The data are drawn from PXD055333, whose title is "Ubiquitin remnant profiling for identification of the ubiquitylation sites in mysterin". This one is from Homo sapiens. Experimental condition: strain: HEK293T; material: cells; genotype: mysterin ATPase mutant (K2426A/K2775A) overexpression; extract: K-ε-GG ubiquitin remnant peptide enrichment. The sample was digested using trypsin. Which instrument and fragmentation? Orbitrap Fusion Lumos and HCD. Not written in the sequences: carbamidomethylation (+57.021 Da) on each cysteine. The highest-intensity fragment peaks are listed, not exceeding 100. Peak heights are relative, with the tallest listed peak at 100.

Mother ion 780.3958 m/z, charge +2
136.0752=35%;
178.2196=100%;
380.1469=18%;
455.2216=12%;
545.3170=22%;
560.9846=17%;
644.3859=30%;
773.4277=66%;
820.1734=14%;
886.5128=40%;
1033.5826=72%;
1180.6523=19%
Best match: TDYFFLEVQK(gg)R 99%
Modifications: a diglycine remnant of ubiquitin on K10
Chemical formula: C72H106N18O21
Mass error: -0.6 ppm
Protein: Zinc finger ZZ-type and EF-hand domain-containing protein 1 (ZZEF1, O43149)
Protein positions: 2492-2502
Observed mass: 1558.777 Da
Labelled peaks:
136.0752  Imm-Y
380.1469  b3
545.3170  y3
644.3859  y4
773.4277  y5
886.5128  y6
1033.5826  y7
1180.6523  y8